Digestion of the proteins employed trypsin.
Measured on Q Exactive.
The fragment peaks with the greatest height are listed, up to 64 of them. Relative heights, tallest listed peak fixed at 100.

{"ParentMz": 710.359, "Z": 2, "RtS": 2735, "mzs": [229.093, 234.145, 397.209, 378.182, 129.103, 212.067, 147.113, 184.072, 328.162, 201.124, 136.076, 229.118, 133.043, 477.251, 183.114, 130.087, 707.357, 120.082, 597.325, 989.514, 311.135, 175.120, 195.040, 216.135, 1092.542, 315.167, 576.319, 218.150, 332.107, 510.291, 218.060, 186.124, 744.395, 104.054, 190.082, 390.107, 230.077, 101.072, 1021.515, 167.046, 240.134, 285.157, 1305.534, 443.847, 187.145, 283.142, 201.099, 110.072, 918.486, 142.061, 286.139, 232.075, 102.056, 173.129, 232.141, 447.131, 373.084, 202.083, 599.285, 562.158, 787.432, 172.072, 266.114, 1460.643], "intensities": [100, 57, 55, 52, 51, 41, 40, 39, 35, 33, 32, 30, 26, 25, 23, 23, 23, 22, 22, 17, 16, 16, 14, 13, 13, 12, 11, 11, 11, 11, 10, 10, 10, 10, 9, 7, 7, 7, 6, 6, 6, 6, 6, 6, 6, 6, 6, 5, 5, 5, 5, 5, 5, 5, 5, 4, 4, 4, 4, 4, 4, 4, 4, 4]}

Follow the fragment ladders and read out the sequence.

A neutral mass of 1418.703 Da follows from the precursor at m/z 710.359 with charge 2+.

With water plus a proton (19.018) as the starting point, the y ladder from the C-terminus reads:
y1 147.113: +128.095 = K
y2 218.150: +71.037 = A
y3 378.182: +160.032 = C(+57.02)
y4 477.251: +99.069 = V
y5 576.319: +99.068 = V
y6 707.357: +131.038 = M
y? 1021.515: +314.158 = a mass that would fit K + W
y? 1092.542: +71.027 = A
From the last y ion to the intact peptide (MH+): 327.17 = unidentified residues

b ladder, starting at 1.007 for a proton, read from the N-terminus:
b2 229.093: +228.086 = a mass that would fit M + P, or N + N
b3 328.162: +99.069 = V

So far the sequence reads <gap 228.086>VA<gap 314.158>MVVC(cam)AK, with masses in place of the unread parts.

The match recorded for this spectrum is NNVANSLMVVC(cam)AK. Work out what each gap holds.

- NN: calculated 228.086, observed 228.086
- NSL: calculated 314.159, observed 314.158
The whole peptide comes to 1418.701 Da, against 1418.703 measured.

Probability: 99%
Fragment assignments:
- 104.054: M immonium
- 129.103: y1-18
- 130.087: y1-17
- 133.043: C(cam) immonium
- 147.113: y1
- 184.072: NS-18 internal
- 201.099: a2
- 201.124: y2-17
- 202.083: NS internal
- 212.067: b2-17
- 218.150: y2
- 229.093: b2
- 232.075: C(cam)A internal
- 285.157: NVA internal
- 311.135: b3-17
- 315.167: NSL internal
- 328.162: b3
- 378.182: y3
- 477.251: y4
- 576.319: y5
- 707.357: y6
- 1021.515: y9
- 1092.542: y10
Apparently also in the isolation window: IDGC(cam)NDFSIYSK (2+, m/z 709.82): b2 229.118, y2 234.145, b3 286.139, y3 397.209, y4 510.291, y5 597.325, y6 744.395, y11 1305.534